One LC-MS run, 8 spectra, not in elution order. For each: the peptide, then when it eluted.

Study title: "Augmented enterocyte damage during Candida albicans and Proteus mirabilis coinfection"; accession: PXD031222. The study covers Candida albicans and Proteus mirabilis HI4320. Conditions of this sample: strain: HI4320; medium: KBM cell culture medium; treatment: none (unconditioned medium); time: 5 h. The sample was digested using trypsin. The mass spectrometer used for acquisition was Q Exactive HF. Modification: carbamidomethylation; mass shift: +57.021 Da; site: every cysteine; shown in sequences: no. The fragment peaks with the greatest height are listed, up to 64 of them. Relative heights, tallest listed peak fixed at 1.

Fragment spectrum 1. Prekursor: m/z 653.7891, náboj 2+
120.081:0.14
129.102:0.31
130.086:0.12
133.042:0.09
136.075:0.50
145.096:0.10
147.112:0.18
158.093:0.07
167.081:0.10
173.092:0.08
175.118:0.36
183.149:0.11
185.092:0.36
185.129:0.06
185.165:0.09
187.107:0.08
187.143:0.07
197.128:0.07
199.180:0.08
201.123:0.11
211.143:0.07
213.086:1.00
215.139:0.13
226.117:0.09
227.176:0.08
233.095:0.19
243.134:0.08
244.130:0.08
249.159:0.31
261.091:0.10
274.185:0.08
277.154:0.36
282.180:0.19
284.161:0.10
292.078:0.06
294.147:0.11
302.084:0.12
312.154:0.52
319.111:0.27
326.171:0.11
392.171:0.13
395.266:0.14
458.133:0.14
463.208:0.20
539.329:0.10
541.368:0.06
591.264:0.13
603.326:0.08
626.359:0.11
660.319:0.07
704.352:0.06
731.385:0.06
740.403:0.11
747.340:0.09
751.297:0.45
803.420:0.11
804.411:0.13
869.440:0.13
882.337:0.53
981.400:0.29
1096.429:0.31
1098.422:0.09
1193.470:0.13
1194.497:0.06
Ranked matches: {"IPDVMCQAGCR": "99%"}
Ion assignments: 882.337 y_7; 312.154 internal PDV; 751.297 y_6; 175.118 y_1; 1096.429 y_9; 981.400 y_8; 463.208 y_4; 392.171 y_3; 591.264 y_5; 1193.470 y_10; 183.149 a_2; 326.171 b_3; 133.042 Imm-C(cam); 211.143 b_2; 158.093 y_1-NH3
Retention time: 44.3 min

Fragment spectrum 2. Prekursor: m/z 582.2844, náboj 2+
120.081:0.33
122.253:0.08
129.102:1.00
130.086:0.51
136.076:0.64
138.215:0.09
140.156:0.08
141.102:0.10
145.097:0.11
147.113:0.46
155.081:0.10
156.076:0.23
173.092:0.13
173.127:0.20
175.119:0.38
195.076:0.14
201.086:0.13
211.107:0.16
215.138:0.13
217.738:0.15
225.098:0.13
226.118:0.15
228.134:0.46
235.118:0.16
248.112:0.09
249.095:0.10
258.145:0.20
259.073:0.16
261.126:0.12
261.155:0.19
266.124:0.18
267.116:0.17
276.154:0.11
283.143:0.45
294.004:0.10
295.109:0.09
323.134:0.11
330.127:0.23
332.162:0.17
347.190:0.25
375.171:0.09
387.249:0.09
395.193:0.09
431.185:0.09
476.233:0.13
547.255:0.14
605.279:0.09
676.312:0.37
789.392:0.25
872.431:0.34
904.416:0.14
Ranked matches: {"VQM[Oxidation]LAEEAEK": "99%"}
Ion assignments: 129.102 y_1-H2O; 130.086 y_1-NH3; 147.113 y_1; 228.134 b_2; 676.312 y_6; 872.431 y_8-CH4SO; 789.392 y_7; 347.190 y_3; 330.127 internal AEE; 258.145 y_2-H2O; 332.162 internal M[Oxidation]LA; 211.107 b_2-NH3; 476.233 y_4; 276.154 y_2; 375.171 b_3; 605.279 y_5
Retention time: 21.7 min

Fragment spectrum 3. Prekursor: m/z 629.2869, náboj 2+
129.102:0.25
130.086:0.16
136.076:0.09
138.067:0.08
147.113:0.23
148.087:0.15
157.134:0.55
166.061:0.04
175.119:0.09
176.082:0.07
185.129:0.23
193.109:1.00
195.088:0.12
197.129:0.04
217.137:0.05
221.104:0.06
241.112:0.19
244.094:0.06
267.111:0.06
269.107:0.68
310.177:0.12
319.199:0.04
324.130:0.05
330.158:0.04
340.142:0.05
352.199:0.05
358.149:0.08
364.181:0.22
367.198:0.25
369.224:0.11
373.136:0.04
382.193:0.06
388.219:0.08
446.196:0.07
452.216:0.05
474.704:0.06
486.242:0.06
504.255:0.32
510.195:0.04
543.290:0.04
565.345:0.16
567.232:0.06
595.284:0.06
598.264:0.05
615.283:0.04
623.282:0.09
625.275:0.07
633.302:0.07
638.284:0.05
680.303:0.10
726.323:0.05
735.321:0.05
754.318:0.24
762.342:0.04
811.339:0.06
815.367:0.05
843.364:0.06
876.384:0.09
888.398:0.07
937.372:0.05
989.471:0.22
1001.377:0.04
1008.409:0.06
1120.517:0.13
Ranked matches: {"HMLNEEHGYK": "99%"}
Ion assignments: 269.107 b_2; 504.255 y_4; 129.102 y_1-H2O; 367.198 y_3; 754.318 b_6; 147.113 y_1; 364.181 b_3-H2O; 989.471 y_8; 241.112 a_2; 130.086 y_1-NH3; 1120.517 y_9; 310.177 y_2; 195.088 internal HG; 876.384 y_7; 136.076 Imm-Y; 358.149 internal HGY; 633.302 y_5; 446.196 b_7++; 625.275 b_5; 474.704 b_8++; 267.111 internal EH; 382.193 b_3; 244.094 internal NE; 726.323 a_6; 324.130 internal EHG; 762.342 y_6; 510.195 internal NEEH; 373.136 internal NEE; 615.283 y_5-H2O
Retention time: 18.5 min

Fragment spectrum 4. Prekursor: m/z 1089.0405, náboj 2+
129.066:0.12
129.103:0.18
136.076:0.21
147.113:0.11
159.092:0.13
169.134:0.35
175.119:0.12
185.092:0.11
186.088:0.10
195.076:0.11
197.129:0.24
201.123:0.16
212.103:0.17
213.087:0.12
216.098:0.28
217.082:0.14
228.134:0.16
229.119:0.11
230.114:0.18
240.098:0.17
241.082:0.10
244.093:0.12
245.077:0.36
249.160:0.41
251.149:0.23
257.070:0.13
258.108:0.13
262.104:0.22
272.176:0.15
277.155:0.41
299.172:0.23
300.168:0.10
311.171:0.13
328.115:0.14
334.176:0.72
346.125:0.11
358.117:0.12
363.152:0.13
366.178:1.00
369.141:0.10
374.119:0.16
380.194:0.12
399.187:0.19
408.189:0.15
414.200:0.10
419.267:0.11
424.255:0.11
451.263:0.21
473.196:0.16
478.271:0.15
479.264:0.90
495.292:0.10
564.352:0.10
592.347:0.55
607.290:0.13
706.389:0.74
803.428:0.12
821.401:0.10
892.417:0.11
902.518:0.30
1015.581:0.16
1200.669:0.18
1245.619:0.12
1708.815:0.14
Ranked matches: {"VEHLINPVLNALDEEQTNE": "99%"}
Ion assignments: 366.178 b_3; 479.264 b_4; 706.389 b_6; 592.347 b_5; 245.077 y_2-NH3; 902.518 b_8; 299.172 internal LNA; 262.104 y_2; 1200.669 b_11; 1015.581 b_9; 201.123 a_2; 374.119 internal DEE; 473.196 y_4-H2O; 363.152 y_3; 311.171 internal NPV; 244.093 y_2-H2O; 380.194 internal EHL; 346.125 y_3-NH3; 229.119 b_2; 424.255 internal INPV; 495.292 internal PVLNA; 564.352 a_5; 414.200 internal NALD
Retention time: 145.0 min

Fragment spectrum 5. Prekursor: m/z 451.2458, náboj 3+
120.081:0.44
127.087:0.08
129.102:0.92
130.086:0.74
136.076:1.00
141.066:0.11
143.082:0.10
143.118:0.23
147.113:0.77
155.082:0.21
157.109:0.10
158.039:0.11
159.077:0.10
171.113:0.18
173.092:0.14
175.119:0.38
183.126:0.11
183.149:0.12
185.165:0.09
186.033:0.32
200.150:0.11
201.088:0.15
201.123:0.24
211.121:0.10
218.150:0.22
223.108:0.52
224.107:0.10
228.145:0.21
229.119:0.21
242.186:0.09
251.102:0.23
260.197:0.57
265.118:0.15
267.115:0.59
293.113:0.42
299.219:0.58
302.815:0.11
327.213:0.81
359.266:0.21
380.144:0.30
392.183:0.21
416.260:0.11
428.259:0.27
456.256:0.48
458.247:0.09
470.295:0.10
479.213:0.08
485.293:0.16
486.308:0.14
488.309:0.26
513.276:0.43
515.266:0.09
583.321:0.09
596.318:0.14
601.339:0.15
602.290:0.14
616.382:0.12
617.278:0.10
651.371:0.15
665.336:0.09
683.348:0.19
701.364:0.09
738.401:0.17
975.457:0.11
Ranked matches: {"RAVEGTSYEVLK": "99%"}
Ion assignments: 136.076 Imm-Y; 129.102 y_1-H2O; 327.213 b_3; 147.113 y_1; 130.086 y_1-NH3; 299.219 a_3; 260.197 y_2; 223.108 internal SY-CO; 456.256 b_4; 513.276 b_5; 293.113 internal YE; 380.144 internal SYE; 428.259 a_4; 488.309 y_4; 201.123 internal VE-CO; 251.102 internal SY; 143.118 internal AV-CO; 228.145 b_2; 359.266 y_3; 392.183 internal YEV; 229.119 internal VE; 683.348 b_7-H2O; 171.113 internal AV; 738.401 y_6; 265.118 internal YE-CO; 651.371 y_5; 596.318 b_6-H2O; 975.457 b_9-H2O; 141.066 internal GT-H2O; 200.150 a_2; 211.121 b_2-NH3; 159.077 internal GT; 470.295 y_4-H2O; 242.186 y_2-H2O; 479.213 internal SYEV
Retention time: 28.1 min

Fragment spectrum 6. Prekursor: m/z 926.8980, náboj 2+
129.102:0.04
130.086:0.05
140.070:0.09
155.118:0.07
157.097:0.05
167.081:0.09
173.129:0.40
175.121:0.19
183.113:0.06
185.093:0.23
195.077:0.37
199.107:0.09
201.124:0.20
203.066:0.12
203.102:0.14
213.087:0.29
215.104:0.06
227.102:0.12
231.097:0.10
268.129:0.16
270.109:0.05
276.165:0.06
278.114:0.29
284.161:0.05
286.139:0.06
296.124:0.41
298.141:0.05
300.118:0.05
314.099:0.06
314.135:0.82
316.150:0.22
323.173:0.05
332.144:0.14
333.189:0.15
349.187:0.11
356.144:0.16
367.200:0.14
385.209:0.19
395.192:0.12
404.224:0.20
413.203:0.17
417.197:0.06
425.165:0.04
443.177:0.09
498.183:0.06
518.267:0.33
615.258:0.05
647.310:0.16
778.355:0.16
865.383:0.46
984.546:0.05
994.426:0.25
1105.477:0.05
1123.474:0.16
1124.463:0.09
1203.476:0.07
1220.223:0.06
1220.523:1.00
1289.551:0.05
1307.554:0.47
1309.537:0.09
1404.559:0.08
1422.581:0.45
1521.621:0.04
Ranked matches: {"ETTVDSPEESMENAGTR": "99%"}
Ion assignments: 1220.523 y_11; 314.135 b_3-H2O; 1307.554 y_12; 865.383 y_8; 1422.581 y_13; 173.129 internal TV-CO; 518.267 y_5; 213.087 b_2-H2O; 994.426 y_9; 185.093 internal SP; 316.150 internal TVD; 404.224 y_4; 201.124 internal TV; 175.121 y_1; 413.203 b_4-H2O; 356.144 internal PEE; 647.310 y_6; 778.355 y_7; 1123.474 y_10; 333.189 y_3; 332.144 b_3; 203.102 a_2; 227.102 internal PE; 203.066 internal DS; 231.097 b_2; 443.177 internal SPEE; 199.107 internal PE-CO; 167.081 internal SP-H2O; 1404.559 y_13-H2O; 215.104 internal VD; 276.165 y_2; 183.113 internal TV-H2O; 417.197 internal TTVD; 300.118 internal DSP; 1289.551 y_12-H2O; 157.097 internal SP-CO; 298.141 internal TVD-H2O; 615.258 b_6-H2O
Retention time: 37.3 min

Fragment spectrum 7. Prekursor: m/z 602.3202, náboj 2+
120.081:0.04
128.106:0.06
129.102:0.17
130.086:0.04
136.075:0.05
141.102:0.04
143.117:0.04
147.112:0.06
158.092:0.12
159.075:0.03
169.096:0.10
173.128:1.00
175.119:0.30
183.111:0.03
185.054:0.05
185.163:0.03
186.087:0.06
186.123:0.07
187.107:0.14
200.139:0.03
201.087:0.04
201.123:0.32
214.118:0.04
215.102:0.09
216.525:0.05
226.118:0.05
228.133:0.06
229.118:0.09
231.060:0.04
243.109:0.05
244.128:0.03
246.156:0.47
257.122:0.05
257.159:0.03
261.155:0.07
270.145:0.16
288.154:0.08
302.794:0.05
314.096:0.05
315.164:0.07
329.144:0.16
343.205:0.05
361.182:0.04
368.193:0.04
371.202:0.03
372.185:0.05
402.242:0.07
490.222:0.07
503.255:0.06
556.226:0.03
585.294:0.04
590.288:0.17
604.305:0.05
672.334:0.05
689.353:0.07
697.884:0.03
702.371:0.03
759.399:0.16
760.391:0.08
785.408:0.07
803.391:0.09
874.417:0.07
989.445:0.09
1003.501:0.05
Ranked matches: {"SISLNVSNQNK": "99%"}
Ion assignments: 173.128 a_2; 201.123 b_2; 129.102 y_1-H2O; 590.288 y_5; 270.145 b_3-H2O; 803.391 y_7; 288.154 b_3; 689.353 y_6; 261.155 y_2; 315.164 internal SLN; 147.112 y_1; 503.255 y_4; 672.334 y_6-NH3; 372.185 y_3-NH3; 130.086 y_1-NH3; 244.128 y_2-NH3; 183.111 b_2-H2O; 371.202 y_3-H2O
Retention time: 29.9 min

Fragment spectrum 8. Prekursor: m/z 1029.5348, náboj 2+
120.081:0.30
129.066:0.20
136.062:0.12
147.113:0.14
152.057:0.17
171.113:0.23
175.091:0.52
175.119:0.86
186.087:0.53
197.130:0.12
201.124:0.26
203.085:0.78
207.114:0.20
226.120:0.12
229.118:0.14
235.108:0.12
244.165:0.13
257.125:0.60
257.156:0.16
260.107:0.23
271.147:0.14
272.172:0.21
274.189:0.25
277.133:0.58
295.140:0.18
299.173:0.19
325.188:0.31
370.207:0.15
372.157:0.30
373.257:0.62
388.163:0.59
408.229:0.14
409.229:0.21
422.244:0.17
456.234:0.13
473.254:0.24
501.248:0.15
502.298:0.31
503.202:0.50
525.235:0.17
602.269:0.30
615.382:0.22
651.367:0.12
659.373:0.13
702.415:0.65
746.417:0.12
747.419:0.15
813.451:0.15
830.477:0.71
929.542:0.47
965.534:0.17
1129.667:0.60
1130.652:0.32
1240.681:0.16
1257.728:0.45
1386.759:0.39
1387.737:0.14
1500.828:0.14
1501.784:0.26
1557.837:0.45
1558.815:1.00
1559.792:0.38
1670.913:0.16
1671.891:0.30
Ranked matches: {"MAGQLGNEQVTVQSLEVVR": "99%"}
Ion assignments: 175.119 y_1; 203.085 b_2; 830.477 y_7; 702.415 y_6; 373.257 y_3; 1129.667 y_10; 257.125 internal AGQ; 388.163 b_4; 186.087 internal GQ; 175.091 a_2; 929.542 y_8; 1557.837 y_14; 1257.728 y_11; 1386.759 y_12; 502.298 y_4; 201.124 internal VT; 274.189 y_2; 473.254 a_5; 260.107 b_3; 171.113 internal LG; 615.382 y_5; 129.066 internal AG; 299.173 internal GQL; 1240.681 y_11-NH3; 1670.913 y_15; 370.207 internal AGQL; 813.451 y_7-NH3; 501.248 b_5; 229.118 internal EV
Retention time: 131.7 min